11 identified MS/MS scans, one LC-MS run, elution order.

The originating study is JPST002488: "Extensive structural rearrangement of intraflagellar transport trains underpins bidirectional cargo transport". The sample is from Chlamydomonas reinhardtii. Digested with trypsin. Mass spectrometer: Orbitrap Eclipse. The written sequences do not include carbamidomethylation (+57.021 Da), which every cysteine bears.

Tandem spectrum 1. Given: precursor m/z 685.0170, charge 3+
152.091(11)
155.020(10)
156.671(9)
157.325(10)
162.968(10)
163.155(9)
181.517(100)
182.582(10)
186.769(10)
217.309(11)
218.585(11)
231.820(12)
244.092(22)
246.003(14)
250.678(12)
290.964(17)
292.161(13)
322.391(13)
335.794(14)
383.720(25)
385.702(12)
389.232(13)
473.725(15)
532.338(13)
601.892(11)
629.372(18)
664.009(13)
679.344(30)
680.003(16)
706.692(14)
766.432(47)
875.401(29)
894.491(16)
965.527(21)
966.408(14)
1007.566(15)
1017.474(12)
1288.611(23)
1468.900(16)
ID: RGSAISGMDAAAAQHQLAAAR, 0.90
Peaks accounted for: y7 766.432; prec-17^3 679.344; b9 875.401; y7^2 383.720; y9 965.527; y6 629.372; y8 894.491; b10^2 473.725; b11 1017.474

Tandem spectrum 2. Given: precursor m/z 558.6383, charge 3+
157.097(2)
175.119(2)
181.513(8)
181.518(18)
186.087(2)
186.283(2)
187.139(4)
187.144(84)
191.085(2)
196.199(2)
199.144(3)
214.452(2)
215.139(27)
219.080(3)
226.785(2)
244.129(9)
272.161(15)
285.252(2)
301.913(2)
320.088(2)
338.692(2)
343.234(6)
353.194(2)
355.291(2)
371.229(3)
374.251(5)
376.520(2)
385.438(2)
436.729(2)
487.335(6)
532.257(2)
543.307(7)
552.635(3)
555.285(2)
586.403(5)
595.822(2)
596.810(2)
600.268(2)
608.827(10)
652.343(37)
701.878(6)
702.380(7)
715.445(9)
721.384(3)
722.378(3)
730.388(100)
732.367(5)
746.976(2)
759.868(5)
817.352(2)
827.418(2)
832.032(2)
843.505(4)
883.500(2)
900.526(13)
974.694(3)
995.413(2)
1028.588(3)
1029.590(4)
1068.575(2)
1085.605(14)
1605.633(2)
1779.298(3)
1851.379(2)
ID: TLGVSMGQGQEVIARK, 0.99
Peaks accounted for: y14^2 730.388; a2 187.144; y12^2 652.343; b2 215.139; b3 272.161; y10 1085.605; y8 900.526; y11^2 608.827; int(GVS) 244.129; y6 715.445; y13^2 13C 702.380; y10^2 543.307; y13^2 701.878; y4 487.335; a4 343.234; y3 374.251; y5 586.403; y7 843.505; prec-18^3 552.635; b4 371.229; y14-18^2 721.384; y9 1028.588; int(SM) 219.080; y8-17 883.500; y10-17 1068.575; int(GV) 157.097; int(GQ) 186.087; int(SM-28) 191.085

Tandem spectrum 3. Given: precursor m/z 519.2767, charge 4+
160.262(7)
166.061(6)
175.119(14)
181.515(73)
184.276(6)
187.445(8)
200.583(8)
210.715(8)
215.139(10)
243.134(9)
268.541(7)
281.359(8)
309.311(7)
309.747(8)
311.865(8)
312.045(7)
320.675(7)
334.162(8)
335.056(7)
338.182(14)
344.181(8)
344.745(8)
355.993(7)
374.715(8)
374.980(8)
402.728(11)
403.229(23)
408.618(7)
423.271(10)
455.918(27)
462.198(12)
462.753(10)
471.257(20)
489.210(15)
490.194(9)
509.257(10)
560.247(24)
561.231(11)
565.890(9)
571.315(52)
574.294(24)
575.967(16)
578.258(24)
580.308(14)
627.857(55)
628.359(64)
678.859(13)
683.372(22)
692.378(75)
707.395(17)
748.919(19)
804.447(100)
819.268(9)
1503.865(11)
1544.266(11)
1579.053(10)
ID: QSAGYALEITVHPGPQHIR, 0.90
Peaks accounted for: y7 804.447; y12^2 692.378; y11^2 13C 628.359; y11^2 627.857; y10^2 571.315; b6-18 560.247; b6 578.258; y12-18^2 683.372; y8^2 471.257; y13^2 748.919; y6 707.395; b5-18 489.210; int(TVH) 338.182; y1 175.119; b6-17 561.231; y7^2 402.728; int(IT) 215.139; int(LE) 243.134; b5-17 490.194; int(EIT) 344.181

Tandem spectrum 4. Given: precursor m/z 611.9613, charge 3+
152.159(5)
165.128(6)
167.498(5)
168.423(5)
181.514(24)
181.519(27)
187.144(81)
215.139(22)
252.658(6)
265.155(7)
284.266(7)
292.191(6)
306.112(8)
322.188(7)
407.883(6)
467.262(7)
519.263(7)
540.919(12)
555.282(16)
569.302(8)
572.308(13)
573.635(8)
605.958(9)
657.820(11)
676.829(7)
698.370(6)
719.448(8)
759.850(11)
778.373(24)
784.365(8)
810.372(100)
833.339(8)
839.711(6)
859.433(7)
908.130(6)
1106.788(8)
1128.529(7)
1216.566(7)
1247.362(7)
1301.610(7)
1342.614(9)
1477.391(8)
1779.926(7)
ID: TITGM[Oxidation]VSSEKEGFEFR, 0.90
Peaks accounted for: y14^2 810.372; a2 187.144; y14-64^2 778.373; b2 215.139; y13^2 759.850; y11^2 657.820; prec-18^3 605.958; int(TGM[Oxidation]) 306.112; y6 784.365; y2 322.188; y9 1128.529

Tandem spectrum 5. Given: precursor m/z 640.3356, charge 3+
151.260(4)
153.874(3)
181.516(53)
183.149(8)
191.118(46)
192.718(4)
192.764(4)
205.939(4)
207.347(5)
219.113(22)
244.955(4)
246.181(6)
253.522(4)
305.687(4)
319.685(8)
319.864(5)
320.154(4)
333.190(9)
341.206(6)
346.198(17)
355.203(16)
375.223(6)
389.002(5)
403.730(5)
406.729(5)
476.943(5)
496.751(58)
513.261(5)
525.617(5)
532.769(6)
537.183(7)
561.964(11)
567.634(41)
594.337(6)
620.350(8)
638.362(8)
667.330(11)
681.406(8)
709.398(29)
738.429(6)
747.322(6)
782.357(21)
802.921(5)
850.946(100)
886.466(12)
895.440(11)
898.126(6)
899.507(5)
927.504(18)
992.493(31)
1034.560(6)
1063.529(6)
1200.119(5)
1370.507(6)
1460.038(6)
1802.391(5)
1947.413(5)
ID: FAPVRSPTAPLDYEEVK, 0.99
Peaks accounted for: y15^2 850.946; y8^2 496.751; a2 191.118; y15^3 567.634; y8 992.493; b2 219.113; y6 782.357; b9 927.504; y16^2 886.466; y5 667.330; y7 895.440; int(PVRSPT) 638.362; int(DYEE) 537.183; y2 246.181; int(PLDYEE) 747.322; y3 375.223; y9 1063.529; a9 899.507

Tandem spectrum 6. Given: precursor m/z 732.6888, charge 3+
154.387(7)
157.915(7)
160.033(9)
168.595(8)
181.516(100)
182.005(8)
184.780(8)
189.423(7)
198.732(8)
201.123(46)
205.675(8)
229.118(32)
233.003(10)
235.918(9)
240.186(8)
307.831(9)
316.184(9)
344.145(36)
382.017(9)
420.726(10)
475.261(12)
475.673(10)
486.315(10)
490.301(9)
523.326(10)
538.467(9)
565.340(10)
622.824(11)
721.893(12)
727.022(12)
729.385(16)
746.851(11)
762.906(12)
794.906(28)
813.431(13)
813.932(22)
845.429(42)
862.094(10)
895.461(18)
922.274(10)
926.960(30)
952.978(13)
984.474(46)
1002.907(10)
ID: DLDYTMGRPQAQVVM[Oxidation]TQAR, 0.90
Peaks accounted for: y17^2 984.474; a2 201.123; y15^2 845.429; b3 344.145; b2 229.118; y16^2 926.960; y14^2 794.906; y15-64^2 13C 813.932; y13^2 729.385; y15-64^2 813.431; y14-64^2 762.906; y4 475.261; y11^2 622.824

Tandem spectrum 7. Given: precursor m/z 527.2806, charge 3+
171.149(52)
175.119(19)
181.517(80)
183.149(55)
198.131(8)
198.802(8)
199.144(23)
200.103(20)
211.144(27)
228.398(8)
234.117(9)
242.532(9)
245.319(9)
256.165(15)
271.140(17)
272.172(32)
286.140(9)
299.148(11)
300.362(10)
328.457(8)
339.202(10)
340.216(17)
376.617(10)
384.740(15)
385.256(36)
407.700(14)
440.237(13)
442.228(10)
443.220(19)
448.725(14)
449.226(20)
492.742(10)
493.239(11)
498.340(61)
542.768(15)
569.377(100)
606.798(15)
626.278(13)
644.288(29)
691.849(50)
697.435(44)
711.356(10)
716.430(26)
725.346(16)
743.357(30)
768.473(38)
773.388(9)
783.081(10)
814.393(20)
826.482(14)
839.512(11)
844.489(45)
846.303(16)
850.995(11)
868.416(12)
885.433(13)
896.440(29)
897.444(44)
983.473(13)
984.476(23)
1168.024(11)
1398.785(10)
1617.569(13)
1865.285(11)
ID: VVGLDLSPDMLGHAR, 0.90
Peaks accounted for: a2 171.149; y8 896.440; b2 199.144; y1 175.119; b3 256.165; y8^2 448.725; y9 983.473; y4 440.237
Probably co-isolated: QALESDVAAQALLPR [z=3] - b2 200.103; y2 272.172; y3 385.256; b4 442.228; y4 498.340; y5 569.377; b6 644.288; y6 697.435; b7 743.357; y7 768.473; b8 814.393; y8 839.512; b9 885.433

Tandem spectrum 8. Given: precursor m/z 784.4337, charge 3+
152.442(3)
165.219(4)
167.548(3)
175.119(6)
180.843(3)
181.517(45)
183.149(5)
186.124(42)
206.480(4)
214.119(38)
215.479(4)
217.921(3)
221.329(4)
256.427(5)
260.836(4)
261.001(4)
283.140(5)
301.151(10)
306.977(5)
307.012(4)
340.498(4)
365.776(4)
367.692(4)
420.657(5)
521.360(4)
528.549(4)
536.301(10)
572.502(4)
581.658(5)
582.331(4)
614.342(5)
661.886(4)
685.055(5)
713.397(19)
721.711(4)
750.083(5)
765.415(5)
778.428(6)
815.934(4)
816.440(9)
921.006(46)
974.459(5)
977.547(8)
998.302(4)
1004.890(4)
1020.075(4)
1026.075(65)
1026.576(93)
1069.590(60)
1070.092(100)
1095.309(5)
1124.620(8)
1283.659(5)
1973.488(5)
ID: NVSPLPLTFGLRPQPPFTVDR, 0.90
Peaks accounted for: y19^2 13C 1070.092; y18^2 13C 1026.576; y18^2 1026.075; y19^2 1069.590; y16^2 921.006; a2 186.124; b2 214.119; y19^3 713.397; b3 301.151; y17^2 977.547; y1 175.119; prec-18^3 778.428; y13^2 765.415; b3-18 283.140; y14^2 815.934; y6^2 367.692

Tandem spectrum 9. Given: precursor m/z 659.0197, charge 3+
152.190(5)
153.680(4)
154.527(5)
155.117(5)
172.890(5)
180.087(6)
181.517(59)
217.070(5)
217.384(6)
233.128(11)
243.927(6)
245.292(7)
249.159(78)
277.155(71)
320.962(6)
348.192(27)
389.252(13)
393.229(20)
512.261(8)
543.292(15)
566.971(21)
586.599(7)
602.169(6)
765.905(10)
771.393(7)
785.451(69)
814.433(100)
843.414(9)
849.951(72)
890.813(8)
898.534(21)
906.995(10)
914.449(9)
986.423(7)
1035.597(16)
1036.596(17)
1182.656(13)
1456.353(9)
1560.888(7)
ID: YLAPYANFHLPALDLTR, 0.99
Peaks accounted for: y14^2 814.433; a2 249.159; y15^2 849.951; b2 277.155; y7 785.451; b3 348.192; y8 898.534; y15^3 566.971; y7^2 393.229; y9 13C 1036.596; y9 1035.597; y14^3 543.292; y3 389.252; y10 1182.656; y13^2 765.905; int(NFHL) 512.261

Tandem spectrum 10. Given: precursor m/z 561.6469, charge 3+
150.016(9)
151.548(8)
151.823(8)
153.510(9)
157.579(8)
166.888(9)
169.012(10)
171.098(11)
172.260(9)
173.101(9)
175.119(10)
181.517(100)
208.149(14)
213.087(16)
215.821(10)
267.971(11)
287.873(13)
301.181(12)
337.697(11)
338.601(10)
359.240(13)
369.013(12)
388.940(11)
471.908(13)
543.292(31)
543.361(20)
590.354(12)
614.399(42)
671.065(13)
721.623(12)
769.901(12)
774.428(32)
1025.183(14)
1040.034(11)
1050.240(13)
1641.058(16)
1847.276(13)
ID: VSQLGLPDVCAALLAR, 0.90
Peaks accounted for: y6 614.399; y7 774.428; y10^2 543.292; y5 543.361; y3 359.240; y1 175.119

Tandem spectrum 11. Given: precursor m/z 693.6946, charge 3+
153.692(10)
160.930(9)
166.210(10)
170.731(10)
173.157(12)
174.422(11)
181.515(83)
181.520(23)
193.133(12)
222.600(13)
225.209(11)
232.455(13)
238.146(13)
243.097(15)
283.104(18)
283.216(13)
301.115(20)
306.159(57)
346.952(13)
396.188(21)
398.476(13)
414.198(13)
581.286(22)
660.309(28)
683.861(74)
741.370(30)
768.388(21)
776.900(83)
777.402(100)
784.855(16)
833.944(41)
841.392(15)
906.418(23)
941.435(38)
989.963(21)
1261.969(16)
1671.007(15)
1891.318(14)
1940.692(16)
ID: EGNLIWPVLLDHVTADMR, 0.90
Peaks accounted for: y13^2 13C 777.402; y13^2 776.900; y12^2 683.861; y2 306.159; y13-17^2 768.388; b4-18 396.188; b3 301.115; b3-18 283.104; b4 414.198